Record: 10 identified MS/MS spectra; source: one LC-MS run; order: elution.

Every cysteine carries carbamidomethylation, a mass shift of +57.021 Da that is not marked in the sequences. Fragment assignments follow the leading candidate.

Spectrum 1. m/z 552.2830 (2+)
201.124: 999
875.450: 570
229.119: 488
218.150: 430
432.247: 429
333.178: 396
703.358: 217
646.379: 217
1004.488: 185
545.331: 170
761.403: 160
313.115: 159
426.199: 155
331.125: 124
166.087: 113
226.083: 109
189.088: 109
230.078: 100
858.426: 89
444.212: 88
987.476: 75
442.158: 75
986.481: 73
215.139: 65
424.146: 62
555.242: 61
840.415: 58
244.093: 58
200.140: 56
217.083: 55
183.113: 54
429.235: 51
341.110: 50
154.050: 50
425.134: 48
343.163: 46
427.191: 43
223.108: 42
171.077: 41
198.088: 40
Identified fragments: 218.150 (y2), 333.178 (y3), 432.247 (y4), 545.331 (y5), 646.379 (y6), 761.403 (y7), 875.450 (y8), 1004.488 (y9), 229.119 (b2), 343.163 (b3), 200.140 (y2-H2O), 858.426 (y8-NH3), 986.481 (y9-H2O), 201.124 (a2), 189.088 (internal DT-CO), 215.139 (internal TI), 217.083 (internal DT), 226.083 (internal EN-H2O), 230.078 (internal ND), 244.093 (internal EN), 313.115 (internal NDT-H2O), 331.125 (internal NDT), 429.235 (internal DTIV), 444.212 (internal NDTI), 987.476 (y9-H2O 13C)
Sequence: VENDTIVDAK, probability 99%

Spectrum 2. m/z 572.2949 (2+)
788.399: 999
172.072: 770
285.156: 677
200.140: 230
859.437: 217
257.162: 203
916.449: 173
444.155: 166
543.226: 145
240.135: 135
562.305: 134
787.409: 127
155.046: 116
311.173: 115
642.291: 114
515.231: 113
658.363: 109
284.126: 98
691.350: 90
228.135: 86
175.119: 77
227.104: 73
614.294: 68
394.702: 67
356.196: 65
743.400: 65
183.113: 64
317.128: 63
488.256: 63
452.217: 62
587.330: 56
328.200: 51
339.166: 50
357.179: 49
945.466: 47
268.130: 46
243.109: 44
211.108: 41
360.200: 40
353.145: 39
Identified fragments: 562.305 (y5), 691.350 (y6), 788.399 (y7), 394.702 (y7(2+)), 859.437 (y8), 172.072 (b2), 285.156 (b3), 356.196 (b4), 488.256 (y4-NH3), 155.046 (b2-NH3), 268.130 (b3-NH3), 339.166 (b4-NH3), 257.162 (a3), 328.200 (a4), 200.140 (internal NL-CO), 227.104 (internal PE), 228.135 (internal NL), 284.126 (internal PEG), 317.128 (internal GCV), 444.155 (internal PEGC), 543.226 (internal PEGCV), 642.291 (internal PEGCVV)
Sequence: GNLAPEGCVVK, probability 99%

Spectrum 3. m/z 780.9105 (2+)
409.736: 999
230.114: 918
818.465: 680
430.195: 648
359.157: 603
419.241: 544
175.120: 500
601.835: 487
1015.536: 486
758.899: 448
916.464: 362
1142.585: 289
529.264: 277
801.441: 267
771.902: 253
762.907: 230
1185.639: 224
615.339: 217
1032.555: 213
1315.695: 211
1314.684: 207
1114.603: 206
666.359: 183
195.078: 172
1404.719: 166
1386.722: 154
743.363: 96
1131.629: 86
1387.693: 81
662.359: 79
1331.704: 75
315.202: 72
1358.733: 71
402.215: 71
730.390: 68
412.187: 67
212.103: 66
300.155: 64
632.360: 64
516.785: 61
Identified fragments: 175.120 (y1), 818.465 (y7), 409.736 (y7(2+)), 1032.555 (y9), 516.785 (y9(2+)), 1131.629 (y10), 601.835 (y11(2+)), 1331.704 (y12), 666.359 (y12(2+)), 730.390 (y13(2+)), 230.114 (b2), 359.157 (b3), 430.195 (b4), 529.264 (b5), 743.363 (b7), 801.441 (y7-NH3), 916.464 (y8-NH3), 1015.536 (y9-NH3), 1114.603 (y10-NH3), 1185.639 (y11-NH3), 1314.684 (y12-NH3), 212.103 (b2-H2O), 412.187 (b4-H2O), 771.902 (p-H2O(2+)), 300.155 (internal EAV), 1315.695 (y12-NH3 13C)
Sequence: TQEAVVDAVGRPYR, probability 99%

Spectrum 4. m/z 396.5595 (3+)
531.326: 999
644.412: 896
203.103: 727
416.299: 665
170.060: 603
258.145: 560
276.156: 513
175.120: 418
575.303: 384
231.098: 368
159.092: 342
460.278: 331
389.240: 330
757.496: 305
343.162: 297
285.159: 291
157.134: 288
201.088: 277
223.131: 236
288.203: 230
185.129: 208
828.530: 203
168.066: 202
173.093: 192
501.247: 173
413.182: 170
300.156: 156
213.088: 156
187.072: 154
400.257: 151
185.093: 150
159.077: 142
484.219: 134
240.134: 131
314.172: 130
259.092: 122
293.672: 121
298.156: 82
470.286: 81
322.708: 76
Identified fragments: 175.120 (y1), 288.203 (y2), 416.299 (y3), 644.412 (y5), 322.708 (y5(2+)), 757.496 (y6), 828.530 (y7), 231.098 (b2), 470.286 (y8-H2O(2+)), 213.088 (b2-H2O), 203.103 (a2), 314.172 (internal EAL)
Sequence: TEEALVEKLR, probability 99%

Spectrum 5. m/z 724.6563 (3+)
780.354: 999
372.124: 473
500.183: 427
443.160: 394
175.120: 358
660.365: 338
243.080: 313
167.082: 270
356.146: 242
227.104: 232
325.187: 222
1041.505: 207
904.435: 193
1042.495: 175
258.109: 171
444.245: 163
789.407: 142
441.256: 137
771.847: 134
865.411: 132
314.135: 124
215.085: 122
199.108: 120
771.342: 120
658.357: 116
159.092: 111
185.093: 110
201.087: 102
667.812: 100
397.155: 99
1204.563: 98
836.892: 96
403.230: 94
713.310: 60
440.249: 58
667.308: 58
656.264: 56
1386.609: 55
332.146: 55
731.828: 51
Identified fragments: 175.120 (y1), 403.230 (y3), 660.365 (y5), 789.407 (y6), 904.435 (y7), 1041.505 (y8), 1204.563 (y9), 667.308 (y10(2+)), 731.828 (y11(2+)), 780.354 (y12(2+)), 836.892 (y13(2+)), 865.411 (y14(2+)), 243.080 (b2), 372.124 (b3), 443.160 (b4), 500.183 (b5), 771.342 (y12-H2O(2+)), 771.847 (y12-NH3(2+)), 215.085 (a2), 199.108 (internal PE-CO), 201.087 (internal EA), 227.104 (internal PE), 258.109 (internal EAG), 356.146 (internal PEE), 656.264 (internal PEEYH)
Sequence: (-17.03)-QMEAGLPEEYHDEKELDR, probability 99%

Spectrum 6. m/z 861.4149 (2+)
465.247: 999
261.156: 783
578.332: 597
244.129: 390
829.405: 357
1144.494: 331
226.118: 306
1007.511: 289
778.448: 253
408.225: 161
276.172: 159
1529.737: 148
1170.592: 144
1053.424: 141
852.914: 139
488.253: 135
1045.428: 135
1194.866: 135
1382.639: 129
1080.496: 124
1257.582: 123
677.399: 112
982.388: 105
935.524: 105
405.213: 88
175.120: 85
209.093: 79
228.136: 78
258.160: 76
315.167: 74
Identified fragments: 261.156 (y2), 408.225 (y3), 465.247 (y4), 578.332 (y5), 677.399 (y6), 778.448 (y7), 1007.511 (y9), 1170.592 (y10), 276.172 (b2), 405.213 (b3), 1045.428 (b8), 1144.494 (b9), 1257.582 (b10), 244.129 (y2-NH3), 1529.737 (y13-CH4SO), 258.160 (b2-H2O), 488.253 (b4-CH4SO), 1080.496 (b9-CH4SO)
Sequence: KFEM(+15.99)YNDTVLGFNK, probability 99%

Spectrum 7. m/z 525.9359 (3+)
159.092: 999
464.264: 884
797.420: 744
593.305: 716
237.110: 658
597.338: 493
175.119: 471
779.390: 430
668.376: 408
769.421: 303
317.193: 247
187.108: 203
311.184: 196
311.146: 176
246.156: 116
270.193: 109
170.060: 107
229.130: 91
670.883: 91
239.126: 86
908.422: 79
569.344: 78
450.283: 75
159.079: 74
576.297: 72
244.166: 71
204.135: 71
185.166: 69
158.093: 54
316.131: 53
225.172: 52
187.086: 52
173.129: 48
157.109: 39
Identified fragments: 175.119 (y1), 246.156 (y2), 317.193 (y3), 464.264 (y4), 593.305 (y5), 779.390 (y6), 908.422 (y7), 270.193 (b2), 597.338 (b5), 668.376 (b6), 797.420 (b7), 157.109 (y1-H2O), 158.093 (y1-NH3), 229.130 (y2-NH3), 450.283 (b4-H2O), 569.344 (a5), 769.421 (a7), 316.131 (internal EW), 159.092 (immonium W)
Sequence: RLPTEAEWEFAAR, probability 99%

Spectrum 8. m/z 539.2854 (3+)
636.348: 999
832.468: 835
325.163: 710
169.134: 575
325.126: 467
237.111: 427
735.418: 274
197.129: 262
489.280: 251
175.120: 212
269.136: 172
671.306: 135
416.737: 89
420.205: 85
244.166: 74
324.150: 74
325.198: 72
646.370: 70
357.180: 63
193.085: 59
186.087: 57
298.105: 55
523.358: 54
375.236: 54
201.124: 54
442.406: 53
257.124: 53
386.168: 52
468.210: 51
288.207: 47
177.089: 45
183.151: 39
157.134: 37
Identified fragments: 175.120 (y1), 375.236 (y3), 489.280 (y4), 636.348 (y5), 735.418 (y6), 832.468 (y7), 416.737 (y7(2+)), 257.124 (b3), 386.168 (b4), 671.306 (b7), 468.210 (b5-NH3), 169.134 (internal PV-CO), 186.087 (internal GQ), 197.129 (internal PV), 201.124 (internal TV), 357.180 (internal QEV)
Sequence: AGQEVEGIPVFNTVR, probability 99%

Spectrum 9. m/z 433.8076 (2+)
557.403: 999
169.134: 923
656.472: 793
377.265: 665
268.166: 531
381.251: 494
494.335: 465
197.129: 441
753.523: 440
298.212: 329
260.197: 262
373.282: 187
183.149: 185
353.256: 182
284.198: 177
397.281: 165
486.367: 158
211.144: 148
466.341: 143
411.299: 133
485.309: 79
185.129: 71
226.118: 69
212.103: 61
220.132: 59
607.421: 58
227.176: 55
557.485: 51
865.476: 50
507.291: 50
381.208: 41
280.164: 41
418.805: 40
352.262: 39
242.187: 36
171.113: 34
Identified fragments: 260.197 (y2), 373.282 (y3), 486.367 (y4), 557.403 (y5), 656.472 (y6), 753.523 (y7), 377.265 (y7(2+)), 211.144 (b2), 381.251 (b4), 494.335 (b5), 607.421 (b6), 242.187 (y2-H2O), 183.149 (a2), 353.256 (a4), 466.341 (a5), 169.134 (internal PV-CO), 171.113 (internal VA), 185.129 (internal AL), 197.129 (internal PV), 227.176 (internal LL), 268.166 (internal PVA), 284.198 (internal VAL), 298.212 (internal ALL), 397.281 (internal VALL), 411.299 (internal ALLI)
Sequence: IPVALLIK, probability 99%

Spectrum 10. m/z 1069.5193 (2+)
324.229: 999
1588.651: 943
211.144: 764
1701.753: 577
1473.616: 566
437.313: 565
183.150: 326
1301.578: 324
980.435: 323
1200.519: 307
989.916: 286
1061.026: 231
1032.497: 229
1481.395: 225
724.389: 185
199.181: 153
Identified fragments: 980.435 (y8), 1200.519 (y10), 1301.578 (y11), 1473.616 (y13), 1588.651 (y14), 1701.753 (y15), 211.144 (b2), 324.229 (b3), 437.313 (b4), 183.150 (a2), 1061.026 (p-NH3(2+))
Sequence: IPILLDGDTGYGNFNNMQR, probability 90%

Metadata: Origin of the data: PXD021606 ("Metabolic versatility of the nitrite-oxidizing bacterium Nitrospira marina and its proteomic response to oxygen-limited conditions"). Derived from Nitrospira marina Nb-295. Recorded for this sample: strain: Nb-295; material: cells. Digest: trypsin. Mass spectrometer: Q Exactive.